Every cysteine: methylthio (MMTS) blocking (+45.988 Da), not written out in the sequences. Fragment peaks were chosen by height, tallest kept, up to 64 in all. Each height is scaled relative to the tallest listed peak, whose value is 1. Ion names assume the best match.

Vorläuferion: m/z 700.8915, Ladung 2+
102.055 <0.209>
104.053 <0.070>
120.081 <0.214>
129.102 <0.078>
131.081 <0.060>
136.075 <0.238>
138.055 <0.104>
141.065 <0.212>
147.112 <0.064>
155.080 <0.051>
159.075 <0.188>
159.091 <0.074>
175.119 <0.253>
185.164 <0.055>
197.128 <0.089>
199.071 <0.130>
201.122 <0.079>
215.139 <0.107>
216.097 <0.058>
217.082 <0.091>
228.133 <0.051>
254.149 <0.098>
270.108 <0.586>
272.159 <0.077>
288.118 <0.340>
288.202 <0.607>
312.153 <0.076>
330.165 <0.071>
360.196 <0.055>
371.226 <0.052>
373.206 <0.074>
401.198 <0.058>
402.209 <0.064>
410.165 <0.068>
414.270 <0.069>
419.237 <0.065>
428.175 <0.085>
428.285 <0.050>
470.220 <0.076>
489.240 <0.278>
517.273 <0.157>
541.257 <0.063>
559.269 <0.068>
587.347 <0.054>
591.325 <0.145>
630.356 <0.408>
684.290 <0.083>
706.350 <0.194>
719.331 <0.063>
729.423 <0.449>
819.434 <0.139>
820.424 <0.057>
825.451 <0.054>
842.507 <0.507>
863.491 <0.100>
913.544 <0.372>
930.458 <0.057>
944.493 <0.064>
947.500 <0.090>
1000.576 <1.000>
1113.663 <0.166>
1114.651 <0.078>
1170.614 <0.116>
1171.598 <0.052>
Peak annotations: E immonium at 102.055 | a2 at 131.081 | b2-H2O at 141.065 | b2 at 159.075 | y1 at 175.119 | int(SE-H2O) at 199.071 | int(IS) at 201.122 | int(SE) at 217.082 | int(LN) at 228.133 | int(ISA-H2O) at 254.149 | b3-H2O at 270.108 | int(ISA) at 272.159 | b3 at 288.118 | y2 at 288.202 | int(SEI-H2O) at 312.153 | int(SEI) at 330.165 | int(SALV) at 371.226 | a4 at 373.206 | b4 at 401.198 | b5-H2O at 470.220 | y4 at 517.273 | b6-H2O at 541.257 | b6 at 559.269 | y5 at 630.356 | y6 at 729.423 | y7 at 842.507 | y8 at 913.544 | y9 at 1000.576 | y10 at 1113.663
Peptide call: ASEISALVLNDLR
Confidence: secure, 99%
Modifications: none
Explained intensity: 67%
Bond coverage: 10 of 12
Species: Saccharomyces cerevisiae
Neutral mass: 1399.768 Da

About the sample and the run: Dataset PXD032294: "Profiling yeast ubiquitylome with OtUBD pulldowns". The sample was prepared from Saccharomyces cerevisiae. The sample: material: whole cell lysate, affinity pulldown eluate; medium: YPD; time: mid-exponential phase. The enzyme used for digestion was trypsin. The experiment used Q Exactive as its mass spectrometer.